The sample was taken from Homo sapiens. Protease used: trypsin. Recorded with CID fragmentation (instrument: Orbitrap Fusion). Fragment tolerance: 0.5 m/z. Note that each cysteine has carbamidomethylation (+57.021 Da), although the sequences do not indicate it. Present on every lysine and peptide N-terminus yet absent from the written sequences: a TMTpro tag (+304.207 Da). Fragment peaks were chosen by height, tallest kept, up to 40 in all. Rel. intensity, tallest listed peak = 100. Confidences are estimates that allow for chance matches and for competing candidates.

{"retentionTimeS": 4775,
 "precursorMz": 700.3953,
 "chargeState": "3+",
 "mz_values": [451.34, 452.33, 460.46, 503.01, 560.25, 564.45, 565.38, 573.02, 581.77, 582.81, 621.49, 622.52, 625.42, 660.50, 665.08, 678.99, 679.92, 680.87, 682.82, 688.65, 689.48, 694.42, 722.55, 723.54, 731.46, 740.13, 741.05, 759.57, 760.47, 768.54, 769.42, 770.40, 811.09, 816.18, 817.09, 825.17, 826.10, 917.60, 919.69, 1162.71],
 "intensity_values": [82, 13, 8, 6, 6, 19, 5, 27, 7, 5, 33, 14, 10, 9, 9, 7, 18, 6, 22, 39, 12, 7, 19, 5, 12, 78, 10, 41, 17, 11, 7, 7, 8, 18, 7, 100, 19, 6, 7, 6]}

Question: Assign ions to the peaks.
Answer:
451.34,y1 +K
564.45,y2 +I
621.49,y3 +G
722.55,y4 +T
660.50,b3 +QQV
917.60,b5 +EQ
1162.71,b8 +SSA
581.77,b8^2+
625.42,b9^2+ +S
740.13,b11^2+ +QT
768.54,b12^2+ +G
825.17,b13^2+ +I
919.69,y6-18
573.02,b8-18^2+
759.57,b12-18^2+
816.18,b13-18^2+
694.42,p-18^3+
452.33,y1 isotope
565.38,y2 isotope
622.52,y3 isotope
723.54,y4 isotope

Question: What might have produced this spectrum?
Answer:
* QQVEQSSASQTGIK, high

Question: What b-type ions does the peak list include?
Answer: b3, b5, b8, b9, b11, b12 and b13.

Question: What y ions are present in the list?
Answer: y1, y2, y3 and y4.